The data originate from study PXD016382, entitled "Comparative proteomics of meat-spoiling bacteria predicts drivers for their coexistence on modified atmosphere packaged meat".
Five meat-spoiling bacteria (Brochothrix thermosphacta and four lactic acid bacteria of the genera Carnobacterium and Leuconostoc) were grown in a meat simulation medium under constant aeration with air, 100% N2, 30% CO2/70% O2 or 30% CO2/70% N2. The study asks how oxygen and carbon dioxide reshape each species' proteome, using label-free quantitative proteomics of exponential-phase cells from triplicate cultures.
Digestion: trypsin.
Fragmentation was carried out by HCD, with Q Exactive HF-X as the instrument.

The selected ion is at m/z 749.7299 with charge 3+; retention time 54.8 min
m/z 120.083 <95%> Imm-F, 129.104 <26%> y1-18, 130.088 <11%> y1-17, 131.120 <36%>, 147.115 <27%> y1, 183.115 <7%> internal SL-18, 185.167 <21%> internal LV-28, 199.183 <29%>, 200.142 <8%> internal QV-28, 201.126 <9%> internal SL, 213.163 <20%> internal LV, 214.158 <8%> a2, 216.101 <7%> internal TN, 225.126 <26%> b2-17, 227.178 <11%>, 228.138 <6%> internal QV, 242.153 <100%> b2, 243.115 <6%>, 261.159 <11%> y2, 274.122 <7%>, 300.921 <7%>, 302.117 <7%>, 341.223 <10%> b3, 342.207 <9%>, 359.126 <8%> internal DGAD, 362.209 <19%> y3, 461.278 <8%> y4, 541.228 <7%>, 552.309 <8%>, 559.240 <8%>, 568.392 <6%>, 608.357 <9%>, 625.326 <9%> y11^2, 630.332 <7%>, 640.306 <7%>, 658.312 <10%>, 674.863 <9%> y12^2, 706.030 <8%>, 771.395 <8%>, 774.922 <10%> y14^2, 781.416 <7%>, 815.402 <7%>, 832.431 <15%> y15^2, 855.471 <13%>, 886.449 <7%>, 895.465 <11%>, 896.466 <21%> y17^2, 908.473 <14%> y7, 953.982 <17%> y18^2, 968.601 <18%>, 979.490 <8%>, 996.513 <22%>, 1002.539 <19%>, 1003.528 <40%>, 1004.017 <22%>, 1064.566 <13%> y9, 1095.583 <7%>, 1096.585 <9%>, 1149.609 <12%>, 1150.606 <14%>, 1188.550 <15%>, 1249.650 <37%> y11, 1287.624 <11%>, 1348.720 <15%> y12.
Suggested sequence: IQVDGADSLVGQGVHYFVTNK
Estimated probability: 0.99
Modifications: none; Chemical formula: C100H155N27O32; Mass error: +15.4 ppm; Matched intensity: 58%; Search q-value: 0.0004; Observed mass: 2246.168 Da; Residues whose order the peaks leave open: I1-Q2, G5-A6, S8-L9, G11-Q12, G13-V14, H15-F17